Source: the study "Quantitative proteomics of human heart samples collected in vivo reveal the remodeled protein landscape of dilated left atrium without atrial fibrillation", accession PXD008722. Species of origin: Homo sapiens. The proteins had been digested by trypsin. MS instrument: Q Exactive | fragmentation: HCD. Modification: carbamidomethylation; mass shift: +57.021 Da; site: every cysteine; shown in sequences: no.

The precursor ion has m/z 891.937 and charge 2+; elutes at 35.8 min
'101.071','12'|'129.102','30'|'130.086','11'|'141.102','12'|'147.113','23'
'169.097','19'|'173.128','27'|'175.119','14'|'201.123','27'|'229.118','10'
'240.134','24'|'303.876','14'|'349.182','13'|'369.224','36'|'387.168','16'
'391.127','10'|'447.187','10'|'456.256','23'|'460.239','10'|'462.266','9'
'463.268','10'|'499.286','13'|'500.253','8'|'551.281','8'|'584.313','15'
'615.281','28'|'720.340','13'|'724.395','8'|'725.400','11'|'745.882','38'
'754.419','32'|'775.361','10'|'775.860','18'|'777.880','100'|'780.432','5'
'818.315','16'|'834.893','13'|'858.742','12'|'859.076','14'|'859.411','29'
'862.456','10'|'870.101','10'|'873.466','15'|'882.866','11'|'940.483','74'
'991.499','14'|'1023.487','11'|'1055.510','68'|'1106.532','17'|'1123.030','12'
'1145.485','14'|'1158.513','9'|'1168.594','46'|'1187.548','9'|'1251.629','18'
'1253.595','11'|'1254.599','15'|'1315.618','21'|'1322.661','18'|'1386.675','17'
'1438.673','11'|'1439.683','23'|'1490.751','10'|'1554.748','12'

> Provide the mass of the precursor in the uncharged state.
From (m/z − 1.00728) × 2 we get 1781.859 Da.

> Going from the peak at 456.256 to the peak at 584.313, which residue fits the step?
A residue mass of 128.059, that of glutamine (Q), matches the observed gap of 128.057.

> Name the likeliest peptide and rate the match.
VEPAAM(ox)LN(deam)GEGLQSPPR
Certainty: 0.99

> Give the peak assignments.
m/z 101.071: Imm-Q
m/z 141.102: int PA-CO
m/z 169.097: int PA
m/z 175.119: y1
m/z 201.123: a2
m/z 229.118: b2
m/z 240.134: int PAA
m/z 369.224: y3
m/z 387.168: int PAAM(ox)
m/z 447.187: int AM(ox)LN(deam)
m/z 456.256: y4
m/z 500.253: int PAAM(ox)L
m/z 551.281: b6-CH4SO
m/z 584.313: y5
m/z 615.281: b6
m/z 745.882: y15-CH4SO²⁺
m/z 754.419: y7
m/z 777.880: y15²⁺
m/z 940.483: y9
m/z 1055.510: y10
m/z 1168.594: y11
m/z 1251.629: y12-CH4SO
m/z 1315.618: y12
m/z 1322.661: y13-CH4SO
m/z 1386.675: y13
m/z 1439.683: y14-H2O
m/z 1490.751: y15-CH4SO
m/z 1554.748: y15